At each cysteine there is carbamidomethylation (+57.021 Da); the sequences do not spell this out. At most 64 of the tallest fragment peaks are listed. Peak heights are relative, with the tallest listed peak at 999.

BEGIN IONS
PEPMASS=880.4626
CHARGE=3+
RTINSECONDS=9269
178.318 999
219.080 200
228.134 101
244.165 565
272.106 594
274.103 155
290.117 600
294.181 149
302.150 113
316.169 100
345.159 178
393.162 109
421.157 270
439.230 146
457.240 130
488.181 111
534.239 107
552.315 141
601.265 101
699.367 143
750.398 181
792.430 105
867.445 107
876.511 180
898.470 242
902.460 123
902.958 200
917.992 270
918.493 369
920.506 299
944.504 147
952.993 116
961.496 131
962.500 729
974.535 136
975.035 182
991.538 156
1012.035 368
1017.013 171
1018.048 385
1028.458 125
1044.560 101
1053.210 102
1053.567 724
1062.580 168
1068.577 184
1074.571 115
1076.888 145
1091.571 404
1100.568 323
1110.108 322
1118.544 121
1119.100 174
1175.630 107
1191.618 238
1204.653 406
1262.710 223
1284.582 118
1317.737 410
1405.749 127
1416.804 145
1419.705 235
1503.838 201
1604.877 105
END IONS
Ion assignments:
ion	m/z
internal SM	219.080
y2	244.165
b3-H2O	272.106
b3	290.117
internal MIA	316.169
a4	393.162
b4	421.157
b5	534.239
y16^2+	917.992
y16^2+ isotope	918.493
y8	944.504
y17^2+	974.535
y17^2+ isotope	975.035
y18^2+	1018.048
y19-H2O^2+	1044.560
y19^2+	1053.567
y9	1091.571
y20^2+	1110.108
y21^2+	1175.630
y10	1204.653
y11	1317.737
y12	1416.804
y13	1503.838
y14	1604.877
Possible sequences:
* ASMMIASLTETSVILFDKDTLQPK (confident)
Theoretical neutral mass: 2638.3598 Da
Precursor mass error: +2.3 ppm
Cleavages seen: 14 of 23
Precursor neutral mass: 2638.366 Da

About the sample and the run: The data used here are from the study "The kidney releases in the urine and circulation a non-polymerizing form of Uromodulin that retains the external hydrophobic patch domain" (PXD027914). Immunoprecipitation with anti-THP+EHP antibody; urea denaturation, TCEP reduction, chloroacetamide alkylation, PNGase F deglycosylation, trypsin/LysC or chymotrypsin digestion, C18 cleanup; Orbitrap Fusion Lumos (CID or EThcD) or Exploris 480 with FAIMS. Sample conditions: organism: Homo sapiens; method: Orbitrap Fusion Lumos, trypsin digest, EThcD. Digestion of the proteins employed trypsin. Note that fragmentation was by HCD.